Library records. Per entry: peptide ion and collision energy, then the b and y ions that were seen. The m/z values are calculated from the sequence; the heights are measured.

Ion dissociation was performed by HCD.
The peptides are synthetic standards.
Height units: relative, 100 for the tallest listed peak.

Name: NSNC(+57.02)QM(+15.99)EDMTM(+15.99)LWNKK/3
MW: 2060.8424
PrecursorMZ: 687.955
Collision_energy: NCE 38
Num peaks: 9
147.113 96 y1
202.082 94 b2
275.208 49 y2
316.125 16 b3
389.251 100 y3
476.156 9 b4
575.330 86 y4
835.449 33 y6
936.497 26 y7

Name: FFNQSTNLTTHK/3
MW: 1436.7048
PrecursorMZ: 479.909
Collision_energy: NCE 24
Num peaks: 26
147.113 4 y1
243.637 2 y4²⁺
284.172 6 y2
295.144 22 b2
300.179 4 y5²⁺
357.201 4 y6²⁺
385.219 8 y3
407.725 4 y7²⁺
409.187 4 b3
451.241 9 y8²⁺
486.267 28 y4
515.270 10 y9²⁺
537.246 6 b4
572.291 100 y10²⁺
599.351 12 y5
624.278 3 b5
645.826 44 y11²⁺
713.394 14 y6
725.325 1 b6
814.442 8 y7
839.368 4 b7
901.474 17 y8
952.452 1 b8
1029.532 2 y9
1143.575 1 y10
1154.548 1 b10

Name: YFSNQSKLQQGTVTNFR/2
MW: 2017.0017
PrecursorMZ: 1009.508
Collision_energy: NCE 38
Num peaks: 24
175.119 24 y1
311.139 45 b2
322.187 15 y2
398.171 16 b3
436.230 18 y3
512.214 9 b4
537.278 42 y4
636.346 18 y5
640.273 8 b5
646.359 2 y11²⁺
727.305 2 b6
737.394 18 y6
794.416 84 y7
810.926 3 y14²⁺
854.442 7 y15²⁺
922.474 67 y8
968.484 10 b8
1050.533 96 y9
1096.542 3 b9
1163.617 100 y10
1291.712 35 y11
1378.744 47 y12
1506.802 9 y13
1707.877 3 y15

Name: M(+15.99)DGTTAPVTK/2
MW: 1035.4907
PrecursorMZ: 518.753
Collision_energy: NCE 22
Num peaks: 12
147.113 19 y1
248.160 14 y2
263.070 78 b2
320.091 9 b3
421.139 46 b4
444.282 76 y4
515.319 41 y5
593.224 15 b6
616.366 88 y6
717.414 28 y7
774.436 100 y8
889.463 34 y9

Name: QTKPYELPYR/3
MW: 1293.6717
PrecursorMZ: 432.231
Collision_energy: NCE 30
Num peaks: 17
175.119 15 y1
218.121 18 y3²⁺
230.114 1 b2
274.663 1 y4²⁺
309.666 1 b5²⁺
338.182 10 y2
339.184 1 y5²⁺
358.208 1 b3
374.187 1 b6²⁺
435.235 100 y3
469.243 4 y7²⁺
533.290 1 y8²⁺
548.319 19 y4
677.362 9 y5
747.367 3 b6
840.425 3 y6
937.478 13 y7

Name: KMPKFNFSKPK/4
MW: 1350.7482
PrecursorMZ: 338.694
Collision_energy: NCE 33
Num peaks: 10
122.586 5 y2²⁺
147.113 87 y1
244.166 100 y2
260.143 7 b2
372.261 11 y3
459.293 28 y4
498.287 9 y8²⁺
606.361 18 y5
720.404 13 y6
867.472 14 y7